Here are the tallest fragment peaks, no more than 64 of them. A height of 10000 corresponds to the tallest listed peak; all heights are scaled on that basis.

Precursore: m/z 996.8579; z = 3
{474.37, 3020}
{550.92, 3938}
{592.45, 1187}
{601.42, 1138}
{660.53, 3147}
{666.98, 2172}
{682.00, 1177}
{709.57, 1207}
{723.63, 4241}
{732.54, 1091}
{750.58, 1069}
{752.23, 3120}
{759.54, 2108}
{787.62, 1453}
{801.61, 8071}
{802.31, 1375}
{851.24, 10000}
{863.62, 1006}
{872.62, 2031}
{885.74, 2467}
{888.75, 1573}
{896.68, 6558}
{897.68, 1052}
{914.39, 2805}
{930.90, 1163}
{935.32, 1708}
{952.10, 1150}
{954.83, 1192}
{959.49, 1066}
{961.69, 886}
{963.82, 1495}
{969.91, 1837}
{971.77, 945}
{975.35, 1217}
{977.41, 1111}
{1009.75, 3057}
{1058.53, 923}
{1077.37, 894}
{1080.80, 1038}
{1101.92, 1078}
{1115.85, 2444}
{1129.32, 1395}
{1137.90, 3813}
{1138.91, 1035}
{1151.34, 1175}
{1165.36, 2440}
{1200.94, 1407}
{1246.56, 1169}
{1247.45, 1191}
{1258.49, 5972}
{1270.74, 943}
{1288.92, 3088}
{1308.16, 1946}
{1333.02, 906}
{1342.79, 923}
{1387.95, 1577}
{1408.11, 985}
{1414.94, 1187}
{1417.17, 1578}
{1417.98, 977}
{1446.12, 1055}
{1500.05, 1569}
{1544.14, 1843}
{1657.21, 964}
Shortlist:
1. [+304.2071]-VQAERPDTMLGVVC[+47.9847]GALHVADVSLR | highly likely
Matched intensity: 69%; Bonds covered: 19 of 24; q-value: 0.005; Source protein: Acetyl-CoA carboxylase 1 (ACACA, Q13085); Organism: Homo sapiens
Fragment matches:
851.24: b13++
801.61: b12++
896.68: y8
1258.49: b21++
723.63: b10++
550.92: b7++
1137.90: y11
660.53: y6
752.23: b11++
1288.92: y12
1009.75: y9
474.37: y4
885.74: y17-H2O++
1115.85: b18++
1165.36: b19++
666.98: b9++
759.54: y7
1308.16: b22++
1544.14: y15
1387.95: y13
888.75: b5
1200.94: b20++
1129.32: y21++
601.42: b8++
732.54: b4
1446.12: b10
897.68: y8 M+1
1080.80: y10
1138.91: y11 M+1
1408.11: b24++
1657.21: y16
1333.02: b9

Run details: The sample was taken from Homo sapiens. Recorded for this sample: strain: Ramos; material: cells. Enzymatic digestion was performed using trypsin. Peptides were fragmented with CID. MS2 resolution: low (0.5 m/z tolerance).